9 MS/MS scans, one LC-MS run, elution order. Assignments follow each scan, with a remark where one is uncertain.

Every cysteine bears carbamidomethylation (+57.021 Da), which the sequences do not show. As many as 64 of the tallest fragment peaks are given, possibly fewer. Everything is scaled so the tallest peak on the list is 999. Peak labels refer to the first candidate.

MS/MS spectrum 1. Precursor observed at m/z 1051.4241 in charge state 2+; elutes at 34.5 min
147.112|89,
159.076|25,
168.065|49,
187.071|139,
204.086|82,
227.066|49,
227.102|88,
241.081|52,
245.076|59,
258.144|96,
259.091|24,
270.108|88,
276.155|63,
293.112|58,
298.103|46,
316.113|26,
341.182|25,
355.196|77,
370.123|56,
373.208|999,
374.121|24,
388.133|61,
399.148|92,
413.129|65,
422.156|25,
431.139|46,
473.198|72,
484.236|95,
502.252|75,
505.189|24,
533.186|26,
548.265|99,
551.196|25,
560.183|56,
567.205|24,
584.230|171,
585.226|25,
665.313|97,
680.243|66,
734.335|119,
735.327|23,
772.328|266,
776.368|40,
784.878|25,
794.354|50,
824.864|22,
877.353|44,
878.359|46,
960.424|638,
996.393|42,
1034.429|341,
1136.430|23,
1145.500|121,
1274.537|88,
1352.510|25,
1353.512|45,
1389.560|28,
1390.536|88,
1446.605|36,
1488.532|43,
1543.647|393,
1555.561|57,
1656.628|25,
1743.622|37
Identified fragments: 147.112 y1 +K, 276.155 y2 +E, 548.265 y5 +GSQ, 734.335 y7 +GE, 960.424 y9 +PE, 1145.500 y11 +GQ, 1274.537 y12 +E, 1389.560 y13 +D, 1446.605 y14 +G, 1543.647 y15 +P, 772.328 y15^2, 245.076 b2 +ED, 374.121 b3 +E, 431.139 b4 +G, 258.144 y2-H2O, 227.066 b2-H2O, 413.129 b4-H2O, 270.108 internal-PGD, 298.103 internal-EGE-H2O, 316.113 internal-EGE, 399.148 internal-PGDE, 584.230 internal-PGDEGQ
Match: EDEGQPGDEGQPEGEGSQEK (confidence 99%)
Modified residues: none | Protein's organism: Macaca mulatta

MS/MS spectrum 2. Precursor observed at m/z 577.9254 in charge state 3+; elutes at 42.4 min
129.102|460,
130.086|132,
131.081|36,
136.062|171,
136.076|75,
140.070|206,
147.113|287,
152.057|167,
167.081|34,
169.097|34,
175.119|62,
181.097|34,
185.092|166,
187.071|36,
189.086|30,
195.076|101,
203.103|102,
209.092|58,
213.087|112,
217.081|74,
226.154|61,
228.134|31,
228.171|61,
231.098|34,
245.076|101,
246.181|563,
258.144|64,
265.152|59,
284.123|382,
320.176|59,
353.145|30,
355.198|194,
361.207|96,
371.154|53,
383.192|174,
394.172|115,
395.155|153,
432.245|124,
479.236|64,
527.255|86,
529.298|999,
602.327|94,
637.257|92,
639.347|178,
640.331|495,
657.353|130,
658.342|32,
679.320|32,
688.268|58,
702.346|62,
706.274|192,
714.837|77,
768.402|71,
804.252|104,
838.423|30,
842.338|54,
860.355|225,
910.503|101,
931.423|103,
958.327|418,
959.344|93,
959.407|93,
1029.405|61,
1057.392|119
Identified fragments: 147.113 y1 +K, 246.181 y2 +V, 361.207 y3 +D, 432.245 y4 +A, 529.298 y5 +P, 265.152 y5^2, 657.353 y6 +Q, 910.503 y9 +PGV, 231.098 b2 +ET, 129.102 y1-H2O, 130.086 y1-NH3, 228.171 y2-H2O, 639.347 y6-H2O, 640.331 y6-NH3, 320.176 y6-H2O^2, 702.346 y14-H3PO4^2, 213.087 b2-H2O, 371.154 b4-H2O, 637.257 b6-H2O, 804.252 b7-H2O, 958.327 b9-H2O, 1057.392 b10-H2O, 203.103 a2, 169.097 internal-PA, 187.071 internal-AD, 228.134 internal-VQ, 284.123 internal-PAD, 383.192 internal-PADV
Match: ETGTEHS[Phospho]PGVQPADVK (confidence 75%) / ETGT[Phospho]EHSPGVQPADVK (confidence 25%)
Too few site-determining ions to place the modification firmly.

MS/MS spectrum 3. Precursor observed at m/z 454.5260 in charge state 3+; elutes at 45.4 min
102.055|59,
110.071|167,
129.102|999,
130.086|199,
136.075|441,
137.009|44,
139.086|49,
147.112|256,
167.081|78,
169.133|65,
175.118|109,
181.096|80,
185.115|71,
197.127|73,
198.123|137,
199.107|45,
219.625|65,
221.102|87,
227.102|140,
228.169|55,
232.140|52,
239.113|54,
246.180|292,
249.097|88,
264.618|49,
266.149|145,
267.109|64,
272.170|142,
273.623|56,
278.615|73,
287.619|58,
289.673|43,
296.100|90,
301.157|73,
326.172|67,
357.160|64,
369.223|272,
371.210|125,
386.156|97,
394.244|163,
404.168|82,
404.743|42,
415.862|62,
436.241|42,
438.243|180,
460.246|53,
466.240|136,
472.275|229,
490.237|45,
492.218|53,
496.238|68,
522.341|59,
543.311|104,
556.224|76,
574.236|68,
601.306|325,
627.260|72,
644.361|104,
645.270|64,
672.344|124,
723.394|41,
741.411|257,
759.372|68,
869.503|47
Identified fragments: 175.118 y1 +R, 272.170 y2 +P, 369.223 y3 +P, 185.115 y3^2, 267.109 b2 +EH, 404.168 b3 +H, 438.243 y4-H3PO4, 219.625 y4-H3PO4^2, 601.306 y5-H3PO4, 301.157 y5-H3PO4^2, 672.344 y6-H3PO4, 759.372 y7-H3PO4, 249.097 b2-H2O, 386.156 b3-H2O, 574.236 b5-H2O, 287.619 b5-H2O^2, 645.270 b6-H2O, 102.055 a1, 239.113 a2, 110.071 H immonium, 136.075 Y immonium
Match: EHHTSAYS[Phospho]PPR (confidence 99%)
Modified residues: phosphorylation on S8 | Protein's organism: Macaca mulatta

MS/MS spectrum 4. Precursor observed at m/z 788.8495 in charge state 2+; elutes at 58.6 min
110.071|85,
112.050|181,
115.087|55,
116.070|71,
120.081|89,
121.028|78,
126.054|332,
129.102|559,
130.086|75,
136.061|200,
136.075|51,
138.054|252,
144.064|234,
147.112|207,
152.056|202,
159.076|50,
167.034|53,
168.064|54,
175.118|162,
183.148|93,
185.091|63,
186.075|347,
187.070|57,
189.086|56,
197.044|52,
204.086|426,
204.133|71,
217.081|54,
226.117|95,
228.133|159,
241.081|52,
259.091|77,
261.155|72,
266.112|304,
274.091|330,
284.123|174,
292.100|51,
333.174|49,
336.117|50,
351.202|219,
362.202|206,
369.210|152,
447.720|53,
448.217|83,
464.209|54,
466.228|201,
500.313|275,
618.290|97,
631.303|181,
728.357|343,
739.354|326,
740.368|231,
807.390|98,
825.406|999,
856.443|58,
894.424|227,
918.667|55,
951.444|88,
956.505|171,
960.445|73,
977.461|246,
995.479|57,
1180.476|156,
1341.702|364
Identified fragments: 147.112 y1 +K, 204.133 y2 +G, 261.155 y3 +G, 362.202 y4 +T, 631.303 y7 +PGD, 728.357 y8 +P, 825.406 y9 +P, 1180.476 y12 +STS[Phospho], 187.070 b2 +EG, 284.123 b3 +P, 129.102 y1-H2O, 130.086 y1-NH3, 807.390 y9-H2O, 894.424 y10-H3PO4, 447.720 y10-H3PO4^2, 995.479 y11-H3PO4, 266.112 b3-H2O, 466.228 b5-H2O, 159.076 a2, 464.209 internal-PPPGD
Match: EGPLSTS[Phospho]PPPGDTGGK (confidence 98%)
Modified residues: phosphorylation on S7 | Protein's organism: Macaca mulatta

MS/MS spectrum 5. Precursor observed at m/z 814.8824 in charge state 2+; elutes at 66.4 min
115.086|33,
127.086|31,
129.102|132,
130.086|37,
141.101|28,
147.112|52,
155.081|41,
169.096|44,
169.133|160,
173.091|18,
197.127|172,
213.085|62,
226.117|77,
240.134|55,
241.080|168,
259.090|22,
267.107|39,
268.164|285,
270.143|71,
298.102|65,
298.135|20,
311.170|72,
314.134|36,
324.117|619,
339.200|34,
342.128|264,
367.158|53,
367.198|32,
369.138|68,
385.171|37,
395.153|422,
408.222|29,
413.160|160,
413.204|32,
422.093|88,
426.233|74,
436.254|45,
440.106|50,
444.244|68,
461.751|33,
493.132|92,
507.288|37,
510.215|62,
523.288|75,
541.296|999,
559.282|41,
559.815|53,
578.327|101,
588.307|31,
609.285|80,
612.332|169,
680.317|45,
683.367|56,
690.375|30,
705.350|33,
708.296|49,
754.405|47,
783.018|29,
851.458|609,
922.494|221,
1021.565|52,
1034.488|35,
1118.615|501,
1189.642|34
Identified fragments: 147.112 y1 +K, 444.244 y4 +PAE, 541.296 y5 +P, 612.332 y6 +A, 683.367 y7 +A, 754.405 y8 +A, 851.458 y9 +P, 426.233 y9^2, 922.494 y10 +A, 461.751 y10^2, 1021.565 y11 +V, 1118.615 y12 +P, 559.815 y12^2, 1189.642 y13 +A, 440.106 b3 +[Acetyl]-S[Phospho]ET, 129.102 y1-H2O, 130.086 y1-NH3, 523.288 y5-H2O, 241.080 b2-H3PO4, 342.128 b3-H3PO4, 422.093 b3-H2O, 413.160 b4-H3PO4, 493.132 b4-H2O, 510.215 b5-H3PO4, 609.285 b6-H3PO4, 680.317 b7-H3PO4, 141.101 internal-AP-CO, 155.081 internal-TA-H2O, 169.096 internal-AP, 169.133 internal-PV-CO, 173.091 internal-TA, 197.127 internal-PV, 240.134 internal-APA, 268.164 internal-APV, 270.143 internal-TAP, 311.170 internal-APAA, 339.200 internal-APVA, 408.222 internal-PAAAP, 436.254 internal-PVAPA, 507.288 internal-PVAPAA
Match: [Acetyl]-S[Phospho]ETAPVAPAAAPPAEK (confidence 80%) / [Acetyl]-SET[Phospho]APVAPAAAPPAEK (confidence 20%)
Too few site-determining ions to place the modification firmly.

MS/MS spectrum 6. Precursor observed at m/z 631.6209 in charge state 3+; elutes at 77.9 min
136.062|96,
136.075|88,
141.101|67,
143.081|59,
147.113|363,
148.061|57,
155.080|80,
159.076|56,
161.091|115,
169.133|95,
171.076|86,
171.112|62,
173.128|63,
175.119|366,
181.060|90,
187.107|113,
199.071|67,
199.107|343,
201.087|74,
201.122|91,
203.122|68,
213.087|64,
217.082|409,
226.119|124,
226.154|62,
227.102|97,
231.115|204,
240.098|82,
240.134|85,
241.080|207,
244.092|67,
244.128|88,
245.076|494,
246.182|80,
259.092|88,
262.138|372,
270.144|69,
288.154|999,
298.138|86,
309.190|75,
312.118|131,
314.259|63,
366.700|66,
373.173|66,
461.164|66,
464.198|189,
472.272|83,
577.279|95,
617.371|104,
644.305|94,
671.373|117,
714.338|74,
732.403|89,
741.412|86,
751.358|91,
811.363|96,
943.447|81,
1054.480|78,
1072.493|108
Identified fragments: 147.113 y1 +K, 262.138 y2 +D, 464.198 y4 +SD, 577.279 y5 +I, 714.338 y6 +H, 943.447 y9 +ASA, 1072.493 y10 +E, 751.358 y14^2, 245.076 b2 +DE, 244.128 y2-H2O, 1054.480 y10-H2O, 461.164 b4-H2O, 217.082 a2, 373.173 internal-DKE
Match: DEFSVDKEASAHISDDK (confidence 99%)
Modified residues: none

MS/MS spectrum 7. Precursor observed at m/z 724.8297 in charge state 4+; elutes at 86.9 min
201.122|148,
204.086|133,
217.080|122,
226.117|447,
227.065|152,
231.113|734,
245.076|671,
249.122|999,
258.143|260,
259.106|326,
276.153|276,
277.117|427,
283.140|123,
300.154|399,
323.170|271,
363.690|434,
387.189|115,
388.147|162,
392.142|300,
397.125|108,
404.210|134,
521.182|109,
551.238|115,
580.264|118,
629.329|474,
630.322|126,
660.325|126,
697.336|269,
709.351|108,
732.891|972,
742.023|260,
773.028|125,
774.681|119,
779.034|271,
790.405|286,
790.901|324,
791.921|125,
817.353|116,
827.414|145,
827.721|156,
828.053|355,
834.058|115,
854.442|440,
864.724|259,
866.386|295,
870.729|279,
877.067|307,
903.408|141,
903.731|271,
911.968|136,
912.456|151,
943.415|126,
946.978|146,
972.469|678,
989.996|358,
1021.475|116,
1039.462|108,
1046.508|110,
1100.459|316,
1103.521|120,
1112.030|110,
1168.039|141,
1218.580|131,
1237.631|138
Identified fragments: 276.153 y2 +EK, 404.210 y3 +Q, 629.329 y5 +PQ, 363.690 y6^2 +P, 827.414 y7 +T, 1237.631 y11, 732.891 y13^2 +AR, 790.405 y14^2 +D, 854.442 y15^2 +K, 911.968 y16^2 +D, 1103.521 y19^2 +ES[Phospho]S, 817.353 y21^3 +ED, 866.386 y22^3 +F, 300.154 b3 +GIE, 258.143 y2-H2O, 387.189 y3-NH3, 709.351 y6-NH3, 946.978 y17-NH3^2, 989.996 y18-H3PO4^2, 1112.030 y20-H3PO4^2, 323.170 internal-PPQ, 392.142 internal-FED, 521.182 internal-EFED, 790.901 y14^2 13C
Match: GIEFEDES[Phospho]SDKDARPALETPPQQEK (confidence 60%) / GIEFEDESS[Phospho]DKDARPALETPPQQEK (confidence 40%)
Too few site-determining ions to place the modification firmly.
Protein's organism: Macaca mulatta

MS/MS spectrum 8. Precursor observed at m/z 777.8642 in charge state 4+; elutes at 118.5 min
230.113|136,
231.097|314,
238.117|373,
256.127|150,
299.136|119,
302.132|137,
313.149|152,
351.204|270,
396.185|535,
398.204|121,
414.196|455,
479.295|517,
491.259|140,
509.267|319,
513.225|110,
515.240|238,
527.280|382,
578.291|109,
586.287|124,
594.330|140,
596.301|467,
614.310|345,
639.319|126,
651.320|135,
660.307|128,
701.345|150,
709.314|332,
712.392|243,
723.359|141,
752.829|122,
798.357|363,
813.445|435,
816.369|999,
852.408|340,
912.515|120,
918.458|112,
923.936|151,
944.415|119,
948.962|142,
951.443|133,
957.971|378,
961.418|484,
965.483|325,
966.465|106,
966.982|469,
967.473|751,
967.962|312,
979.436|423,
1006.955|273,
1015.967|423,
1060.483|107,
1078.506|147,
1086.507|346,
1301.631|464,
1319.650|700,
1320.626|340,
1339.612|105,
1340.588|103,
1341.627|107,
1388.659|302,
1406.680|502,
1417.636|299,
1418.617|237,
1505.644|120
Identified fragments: 351.204 y3 +GFK, 479.295 y4 +K, 594.330 y5 +D, 723.359 y6 +E, 852.408 y7 +E, 965.483 y8 +L, 1417.636 y12, 709.314 y12^2, 752.829 y13^2 +S, 923.936 y17^2, 1015.967 y19^2 +PS, 231.097 b2 +TE, 302.132 b3 +A, 701.345 b7, 816.369 b8 +D, 979.436 b9 +Y, 1078.506 b10 +V, 1319.650 y12-H3PO4, 1406.680 y13-H3PO4, 918.458 y18-H3PO4^2, 966.982 y19-H3PO4^2, 1006.955 y19-H2O^2, 513.225 b5-H2O, 798.357 b8-H2O, 961.418 b9-H2O, 1060.483 b10-H2O, 951.443 a9, 230.113 internal-TQ, 238.117 internal-PSA-H2O, 256.127 internal-PSA, 313.149 internal-PSAG, 414.196 internal-QGLD, 527.280 internal-PSAGTI
Match: TEATQGLDYVPSAGTISPTSS[Phospho]LEEDKGFK (confidence 40%) / TEATQGLDYVPSAGTISPTS[Phospho]SLEEDKGFK (confidence 35%) / TEATQGLDYVPSAGTISPT[Phospho]SSLEEDKGFK (confidence 20%)
Too few site-determining ions to place the modification firmly.

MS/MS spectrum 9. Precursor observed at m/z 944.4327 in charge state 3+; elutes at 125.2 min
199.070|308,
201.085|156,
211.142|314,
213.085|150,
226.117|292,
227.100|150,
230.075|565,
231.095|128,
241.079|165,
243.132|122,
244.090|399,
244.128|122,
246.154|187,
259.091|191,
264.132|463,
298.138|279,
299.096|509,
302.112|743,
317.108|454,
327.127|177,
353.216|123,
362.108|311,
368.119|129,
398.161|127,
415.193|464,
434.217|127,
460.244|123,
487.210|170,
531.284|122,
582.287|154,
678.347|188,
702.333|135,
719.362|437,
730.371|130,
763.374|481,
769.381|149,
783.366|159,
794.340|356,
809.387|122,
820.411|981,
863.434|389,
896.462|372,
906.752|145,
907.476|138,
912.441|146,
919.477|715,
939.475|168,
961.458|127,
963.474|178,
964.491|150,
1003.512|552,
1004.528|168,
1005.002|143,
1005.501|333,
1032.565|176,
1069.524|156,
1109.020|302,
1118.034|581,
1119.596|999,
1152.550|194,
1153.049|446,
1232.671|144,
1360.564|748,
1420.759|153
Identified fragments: 719.362 y6, 820.411 y7 +T, 919.477 y8 +V, 460.244 y8^2, 1032.565 y9 +L, 1119.596 y10 +S, 1232.671 y11 +I, 1420.759 y13 +ST, 1005.002 y19^2, 1069.524 y20^2 +E, 230.075 b2 +DN, 317.108 b3 +S, 702.333 y6-NH3, 1152.550 y22-H3PO4^2, 299.096 b3-H2O, 368.119 internal-SIS[Phospho], 1005.501 y19^2 13C, 1153.049 y22-H3PO4^2 13C
Match: DNSIS[Phospho]PESDVDTASTISLVTGETERK (confidence 98%)
Modified residues: phosphorylation on S5 | Protein's organism: Macaca mulatta

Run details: Organisms in this study: Macaca mulatta and Rattus norvegicus. The study develops an antibody-free, single-shot LC-MS/MS method to profile phosphorylation across the whole heat-stable tau protein, first in young versus aged rat frontal cortex and then in rhesus macaque prefrontal cortex. Macaques of different ages, young (<18 years) and aged (>18 years), including an aged animal with known low tau phosphorylation, were analysed. Each sample was run as total lysate and after TiO2 phosphopeptide enrichment, using either DTT or TCEP reduction. The sample: material: dorsolateral prefrontal cortex; time: 19.5 years of age; age group: aged, low tau phosphorylation; extract: heat-stable fraction, TiO2 phosphopeptide enrichment. Enzyme: trypsin. Data acquired on Q Exactive.